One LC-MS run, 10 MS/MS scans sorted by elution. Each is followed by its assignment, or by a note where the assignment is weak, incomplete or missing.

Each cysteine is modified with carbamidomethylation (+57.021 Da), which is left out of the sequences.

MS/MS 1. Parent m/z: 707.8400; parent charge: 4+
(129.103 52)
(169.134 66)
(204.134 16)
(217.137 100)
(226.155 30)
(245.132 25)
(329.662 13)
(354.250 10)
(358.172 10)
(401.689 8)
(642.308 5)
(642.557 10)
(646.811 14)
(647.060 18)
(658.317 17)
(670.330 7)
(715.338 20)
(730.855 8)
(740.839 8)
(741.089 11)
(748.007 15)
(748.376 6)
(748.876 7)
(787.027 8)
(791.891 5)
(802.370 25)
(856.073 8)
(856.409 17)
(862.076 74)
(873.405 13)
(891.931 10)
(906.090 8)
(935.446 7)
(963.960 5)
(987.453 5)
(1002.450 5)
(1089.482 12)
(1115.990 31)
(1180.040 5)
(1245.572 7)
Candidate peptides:
1. IMPKKPAEDENDSKGVSEASGPQNDGK, probability 90%
Precursor mass error: +0.5 ppm
Bond coverage: 12 of 26
Peaks accounted for: {"217.137": "a_2", "862.076": "y_25^3", "129.103": "y_1-H2O", "1115.990": "y_22^2", "226.155": "int. PK", "802.370": "y_8", "245.132": "b_2", "715.338": "y_7", "647.060": "y_25^4+i", "658.317": "y_6", "204.134": "y_2", "646.811": "y_25^4", "873.405": "y_9", "329.662": "y_6^2", "1089.482": "y_11", "354.250": "int. PKK", "358.172": "y_7^2", "787.027": "y_23^3", "730.855": "y_15^2", "401.689": "y_8^2", "1245.572": "y_13", "1180.040": "y_23^2", "1002.450": "y_10"}

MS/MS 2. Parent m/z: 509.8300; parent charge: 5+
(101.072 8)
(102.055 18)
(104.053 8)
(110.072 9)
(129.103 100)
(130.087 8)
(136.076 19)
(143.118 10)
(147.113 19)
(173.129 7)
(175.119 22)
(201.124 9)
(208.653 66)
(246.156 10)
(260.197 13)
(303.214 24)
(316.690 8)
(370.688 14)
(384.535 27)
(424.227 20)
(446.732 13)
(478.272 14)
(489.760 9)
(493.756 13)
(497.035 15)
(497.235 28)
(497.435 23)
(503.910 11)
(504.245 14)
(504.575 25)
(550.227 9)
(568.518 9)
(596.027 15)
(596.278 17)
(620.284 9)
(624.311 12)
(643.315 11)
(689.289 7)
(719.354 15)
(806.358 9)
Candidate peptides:
1. MQCEVKDEKDDM[Oxidation]KMETDIKR, probability 30%
2. M[Oxidation]QCEVKDEKDDMKMETDIKR, probability 25%
3. MQCEVKDEKDDMKM[Oxidation]ETDIKR, probability 10%
4. another sequence or form, probability 35%
The fragments leave the site open.
Peaks accounted for (first sequence): {"208.653": "y_3^2", "497.235": "precursor-CH4SO^5+i", "303.214": "y_2", "497.435": "precursor-CH4SO^5+2i", "175.119": "y_1", "102.055": "immonium E", "497.035": "precursor-CH4SO^5", "446.732": "y_7^2", "101.072": "immonium Q", "316.690": "y_5^2", "104.053": "immonium M"}

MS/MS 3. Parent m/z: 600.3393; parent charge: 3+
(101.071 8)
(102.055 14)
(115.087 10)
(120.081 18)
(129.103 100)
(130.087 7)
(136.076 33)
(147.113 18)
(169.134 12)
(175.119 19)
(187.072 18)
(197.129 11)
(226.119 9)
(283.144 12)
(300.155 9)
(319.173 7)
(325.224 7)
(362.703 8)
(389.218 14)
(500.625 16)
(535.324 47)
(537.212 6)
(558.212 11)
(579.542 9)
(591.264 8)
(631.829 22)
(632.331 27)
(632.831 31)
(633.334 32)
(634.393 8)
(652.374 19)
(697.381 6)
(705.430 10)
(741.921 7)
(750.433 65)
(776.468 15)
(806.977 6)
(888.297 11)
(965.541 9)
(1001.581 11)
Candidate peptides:
1. ADIPVKSSPQAAVPYKK, probability 99%
Precursor mass error: -1.6 ppm
Bond coverage: 9 of 16
Peaks accounted for: {"129.103": "y_1-H2O", "750.433": "y_14^2", "535.324": "y_4", "136.076": "immonium Y", "652.374": "y_12^2", "187.072": "b_2", "147.113": "y_1", "500.625": "y_14^3", "776.468": "y_7", "389.218": "int. PYK", "1001.581": "y_9", "705.430": "y_6", "300.155": "b_3", "101.071": "immonium Q", "634.393": "y_5", "130.087": "y_1-NH3", "741.921": "y_14-NH3^2", "325.224": "int. PVK", "806.977": "y_15^2"}

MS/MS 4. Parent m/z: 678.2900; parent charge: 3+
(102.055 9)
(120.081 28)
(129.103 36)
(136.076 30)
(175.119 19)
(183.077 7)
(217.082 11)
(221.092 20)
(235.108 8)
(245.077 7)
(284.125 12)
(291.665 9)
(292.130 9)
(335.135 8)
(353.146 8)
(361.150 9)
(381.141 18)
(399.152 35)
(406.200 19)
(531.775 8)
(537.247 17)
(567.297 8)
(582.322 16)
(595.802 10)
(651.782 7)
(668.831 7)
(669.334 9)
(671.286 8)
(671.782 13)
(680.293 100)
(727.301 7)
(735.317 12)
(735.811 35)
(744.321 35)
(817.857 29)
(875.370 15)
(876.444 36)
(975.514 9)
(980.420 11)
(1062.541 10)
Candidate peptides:
1. [Gln->pyro-Glu]-QATDFQGNDFDNDHNRR, probability 99%
Precursor mass error: +3.1 ppm
Bond coverage: 10 of 16
Peaks accounted for: {"680.293": "y_11^2", "399.152": "b_4", "744.321": "y_12^2", "735.811": "y_12-NH3^2", "817.857": "y_13^2", "120.081": "immonium F", "406.200": "y_6^2", "175.119": "y_1", "381.141": "b_4-H2O", "537.247": "y_8^2", "582.322": "y_4", "875.370": "y_14^2", "671.782": "y_11-NH3^2", "735.317": "y_12-H2O^2", "284.125": "b_3", "217.082": "int. TD", "291.665": "y_4^2", "671.286": "y_11-H2O^2", "651.782": "y_10^2", "183.077": "b_2"}

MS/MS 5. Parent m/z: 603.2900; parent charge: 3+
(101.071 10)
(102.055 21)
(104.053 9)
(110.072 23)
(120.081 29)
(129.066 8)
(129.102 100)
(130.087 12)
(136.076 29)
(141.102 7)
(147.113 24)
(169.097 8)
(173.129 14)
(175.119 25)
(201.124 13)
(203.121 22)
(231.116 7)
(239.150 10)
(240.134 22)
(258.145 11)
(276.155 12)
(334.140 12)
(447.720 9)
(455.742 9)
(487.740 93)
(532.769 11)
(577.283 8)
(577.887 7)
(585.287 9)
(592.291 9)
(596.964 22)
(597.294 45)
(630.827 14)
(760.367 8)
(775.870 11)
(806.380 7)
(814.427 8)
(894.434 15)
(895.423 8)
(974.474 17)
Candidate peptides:
1. QKLEEDAEMKSLEEK via the M+1 peak, probability 75%
2. Q[Deamidated]KLEEDAEMKSLEEK, probability 15%
Deamidation and a 13C precursor both add about 1 Da.
Peaks accounted for (first sequence): {"129.102": "y_1-H2O", "597.294": "precursor-NH3^3", "120.081": "b_2-H2O^2", "147.113": "y_1", "596.964": "precursor-H2O^3", "240.134": "b_2-NH3", "102.055": "immonium E", "130.087": "y_1-NH3", "276.155": "y_2", "258.145": "y_2-H2O", "775.870": "y_13^2", "532.769": "y_9^2", "101.071": "a_1", "239.150": "b_2-H2O", "104.053": "immonium M"}

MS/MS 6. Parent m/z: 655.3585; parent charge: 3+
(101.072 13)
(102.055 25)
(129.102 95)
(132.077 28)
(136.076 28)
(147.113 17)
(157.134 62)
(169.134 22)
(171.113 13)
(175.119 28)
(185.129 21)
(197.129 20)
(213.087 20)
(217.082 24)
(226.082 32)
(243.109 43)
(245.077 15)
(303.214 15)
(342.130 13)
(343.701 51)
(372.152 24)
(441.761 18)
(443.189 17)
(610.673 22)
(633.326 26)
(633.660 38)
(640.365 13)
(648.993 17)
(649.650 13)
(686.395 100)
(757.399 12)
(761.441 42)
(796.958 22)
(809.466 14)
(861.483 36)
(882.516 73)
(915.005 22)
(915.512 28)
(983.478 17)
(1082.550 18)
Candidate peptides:
1. NQEAPISKDVPVPTNAKR, probability 90%
Precursor mass error: +2.5 ppm
Bond coverage: 8 of 17
Peaks accounted for: {"686.395": "y_6", "882.516": "y_8", "343.701": "y_6^2", "243.109": "b_2", "761.441": "y_14^2", "861.483": "y_16^2", "226.082": "b_2-NH3", "175.119": "y_1", "102.055": "immonium E", "372.152": "b_3", "796.958": "y_15^2", "169.134": "int. VP-CO", "197.129": "int. VP", "1082.550": "b_10", "441.761": "y_8^2", "443.189": "b_4", "983.478": "b_9", "303.214": "y_2", "640.365": "int. PISKDV", "101.072": "immonium Q"}

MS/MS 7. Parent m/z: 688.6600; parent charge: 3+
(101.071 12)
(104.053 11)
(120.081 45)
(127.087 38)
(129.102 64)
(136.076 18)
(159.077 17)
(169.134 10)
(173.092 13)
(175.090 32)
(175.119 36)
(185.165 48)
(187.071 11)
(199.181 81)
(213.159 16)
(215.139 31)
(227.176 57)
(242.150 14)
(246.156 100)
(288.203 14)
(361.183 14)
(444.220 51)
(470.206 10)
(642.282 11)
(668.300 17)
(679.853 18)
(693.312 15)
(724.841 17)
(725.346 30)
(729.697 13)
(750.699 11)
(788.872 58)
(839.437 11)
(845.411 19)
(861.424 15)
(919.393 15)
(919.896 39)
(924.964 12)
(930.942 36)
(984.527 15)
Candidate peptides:
1. AMGNLQIDFADPSRADDAR via the M+1 peak, probability 90%
Bond coverage: 9 of 18
Peaks accounted for: {"246.156": "y_2", "788.872": "y_14^2", "444.220": "y_8^2", "120.081": "immonium F", "175.119": "y_1", "930.942": "y_17^2", "175.090": "a_2", "725.346": "y_13^2+i", "845.411": "y_15^2", "668.300": "y_12^2", "159.077": "int. AD-CO", "724.841": "y_13^2", "242.150": "int. LQ", "361.183": "y_3", "101.071": "immonium Q", "187.071": "int. AD", "104.053": "immonium M", "642.282": "int. PSRADD", "470.206": "b_5-NH3"}

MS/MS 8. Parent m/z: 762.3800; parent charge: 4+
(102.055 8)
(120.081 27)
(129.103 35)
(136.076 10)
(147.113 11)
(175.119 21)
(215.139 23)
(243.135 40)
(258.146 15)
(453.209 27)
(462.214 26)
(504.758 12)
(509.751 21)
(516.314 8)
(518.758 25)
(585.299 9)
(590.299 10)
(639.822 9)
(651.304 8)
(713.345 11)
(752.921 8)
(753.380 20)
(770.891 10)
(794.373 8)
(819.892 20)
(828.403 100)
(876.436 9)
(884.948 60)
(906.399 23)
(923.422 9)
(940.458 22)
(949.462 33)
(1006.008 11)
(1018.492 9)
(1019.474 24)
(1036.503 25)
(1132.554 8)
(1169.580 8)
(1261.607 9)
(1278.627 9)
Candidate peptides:
1. QGSLHVGDEILEIN[Deamidated]GTNVTNHSVDQLQK, probability 85%
2. QGSLHVGDEILEINGTN[Deamidated]VTNHSVDQLQK, probability 5%
The fragments leave the site open.
Precursor mass error: -3.1 ppm
Bond coverage: 10 of 27
Peaks accounted for (first sequence): {"828.403": "y_15^2", "884.948": "y_16^2", "243.135": "int. EI", "129.103": "y_1-H2O", "949.462": "y_17^2", "453.209": "b_9-H2O^2", "462.214": "b_9^2", "1036.503": "b_10", "518.758": "b_10^2", "1019.474": "b_10-NH3", "215.139": "int. EI-CO", "906.399": "b_9-NH3", "940.458": "y_17-H2O^2", "509.751": "b_10-H2O^2", "819.892": "y_15-NH3^2", "258.146": "y_2-NH3", "1006.008": "y_18^2", "147.113": "y_1", "770.891": "y_14^2", "590.299": "y_16^3", "639.822": "b_12^2", "1018.492": "b_10-H2O", "876.436": "y_16-NH3^2", "1261.607": "b_12-NH3", "923.422": "b_9", "1278.627": "b_12", "585.299": "y_10^2", "102.055": "immonium E", "794.373": "b_8", "1132.554": "b_11-NH3", "516.314": "y_4", "1169.580": "y_10"}

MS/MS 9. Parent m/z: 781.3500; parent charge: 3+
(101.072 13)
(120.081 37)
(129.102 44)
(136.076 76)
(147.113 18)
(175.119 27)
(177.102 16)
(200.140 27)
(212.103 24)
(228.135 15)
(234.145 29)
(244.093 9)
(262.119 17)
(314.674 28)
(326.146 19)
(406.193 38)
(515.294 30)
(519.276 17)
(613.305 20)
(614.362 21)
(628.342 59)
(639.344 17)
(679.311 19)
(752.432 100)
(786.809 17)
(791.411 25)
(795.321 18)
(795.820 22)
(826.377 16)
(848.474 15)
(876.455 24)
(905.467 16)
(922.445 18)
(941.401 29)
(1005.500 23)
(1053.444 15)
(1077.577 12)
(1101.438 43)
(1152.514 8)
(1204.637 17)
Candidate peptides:
1. KGPDGLALPNNYCDFCLGDSK via the M+1 peak, probability 45%
2. KGPDGLALPNN[Deamidated]YCDFCLGDSK, probability 25%
3. KGPDGLALPN[Deamidated]NYCDFCLGDSK, probability 20%
Peaks accounted for (first sequence): {"752.432": "b_8", "136.076": "immonium Y", "129.102": "y_1-H2O", "1101.438": "y_9", "406.193": "y_4", "120.081": "immonium F", "941.401": "y_8", "234.145": "y_2", "212.103": "int. PN", "795.820": "y_13^2+i", "679.311": "y_6", "326.146": "int. PNN", "795.321": "y_13^2", "147.113": "y_1", "639.344": "b_7", "519.276": "y_5", "786.809": "y_13-NH3^2", "826.377": "y_7", "1077.577": "b_11"}

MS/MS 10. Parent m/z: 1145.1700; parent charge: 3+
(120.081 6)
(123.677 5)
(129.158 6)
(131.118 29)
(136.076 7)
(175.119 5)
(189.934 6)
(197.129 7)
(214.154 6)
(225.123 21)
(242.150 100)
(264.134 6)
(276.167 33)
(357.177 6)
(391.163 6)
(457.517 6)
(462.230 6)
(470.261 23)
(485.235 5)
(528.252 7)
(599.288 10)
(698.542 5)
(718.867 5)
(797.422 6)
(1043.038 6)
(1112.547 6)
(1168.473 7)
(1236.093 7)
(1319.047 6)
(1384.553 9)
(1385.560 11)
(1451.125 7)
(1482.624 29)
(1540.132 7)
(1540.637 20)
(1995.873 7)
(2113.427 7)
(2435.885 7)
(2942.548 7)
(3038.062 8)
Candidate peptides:
1. LQIDPVMAETLQMSQDYYDM[Oxidation]ESMVHADTR, probability 45%
2. LQIDPVMAETLQMSQDYYDMESM[Oxidation]VHADTR, probability 30%
3. LQIDPVMAETLQM[Oxidation]SQDYYDMESMVHADTR, probability 15%
The fragments leave the site open.
Peaks accounted for (first sequence): {"242.150": "b_2", "276.167": "y_2", "1482.624": "y_25^2", "470.261": "b_4", "225.123": "b_2-NH3", "1540.637": "y_26^2+i", "599.288": "y_5", "1384.553": "y_23^2", "1168.473": "y_19^2", "197.129": "int. PV", "1540.132": "y_26^2", "136.076": "immonium Y", "214.154": "a_2", "462.230": "y_4", "1319.047": "y_22^2", "797.422": "b_7", "357.177": "int. QID", "175.119": "y_1"}

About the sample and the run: The sample derives from Homo sapiens. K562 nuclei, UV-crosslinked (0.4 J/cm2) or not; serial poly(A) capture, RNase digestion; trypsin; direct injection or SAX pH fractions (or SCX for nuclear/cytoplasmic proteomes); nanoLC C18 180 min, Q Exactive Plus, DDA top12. Experimental condition: strain: K562; material: nuclear fraction; extract: total protein; method: nanoLC-MS/MS Q Exactive Plus, data-dependent. The digesting enzyme was trypsin. Ion dissociation was performed by HCD.